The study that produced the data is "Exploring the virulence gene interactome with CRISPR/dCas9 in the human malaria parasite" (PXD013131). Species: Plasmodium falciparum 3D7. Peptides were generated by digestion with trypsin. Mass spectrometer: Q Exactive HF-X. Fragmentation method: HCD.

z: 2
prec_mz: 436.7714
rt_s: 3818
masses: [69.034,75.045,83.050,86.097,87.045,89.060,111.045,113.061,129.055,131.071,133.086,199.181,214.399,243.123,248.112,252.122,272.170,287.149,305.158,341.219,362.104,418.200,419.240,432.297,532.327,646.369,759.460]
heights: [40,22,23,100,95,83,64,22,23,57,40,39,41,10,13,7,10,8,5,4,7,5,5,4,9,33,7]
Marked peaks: 86.097: immonium L/I, 199.181: a2, 272.170: y2, 341.219: b3, 419.240: y3, 532.327: y4, 646.369: y5, 759.460: y6
Proposed peptide: LLNLFPR, 90%; else LLINFPR, 10%
Formula: C42H69N11O9
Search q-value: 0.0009
Precursor neutral mass: 871.528 Da
Residues the ladder does not order: P6-R7